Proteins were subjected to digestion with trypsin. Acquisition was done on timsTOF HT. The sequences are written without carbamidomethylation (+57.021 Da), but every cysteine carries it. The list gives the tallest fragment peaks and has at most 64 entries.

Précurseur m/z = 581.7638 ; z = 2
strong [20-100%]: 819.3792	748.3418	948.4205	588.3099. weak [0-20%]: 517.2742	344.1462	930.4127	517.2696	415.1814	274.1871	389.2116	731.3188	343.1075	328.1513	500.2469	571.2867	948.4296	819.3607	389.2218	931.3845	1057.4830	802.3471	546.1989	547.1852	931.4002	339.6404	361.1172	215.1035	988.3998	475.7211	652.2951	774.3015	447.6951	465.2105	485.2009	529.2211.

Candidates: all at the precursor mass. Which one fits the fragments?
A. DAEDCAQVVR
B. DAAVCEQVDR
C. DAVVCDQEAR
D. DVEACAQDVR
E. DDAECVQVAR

The answer is D, DVEACAQDVR.

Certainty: high
Fragment assignments: 215.1035 (b2) | 274.1871 (y2) | 343.1075 (int. EAC-H2O) | 344.1462 (b3) | 361.1172 (int. EAC) | 389.2116 (y3) | 415.1814 (b4) | 500.2469 (y4-NH3) | 517.2742 (y4) | 571.2867 (y5-NH3) | 588.3099 (y5) | 731.3188 (y6-NH3) | 748.3418 (y6) | 774.3015 (b7) | 802.3471 (y7-NH3) | 819.3792 (y7) | 930.4127 (y8-H2O) | 931.4002 (y8-NH3) | 948.4205 (y8) | 988.3998 (b9)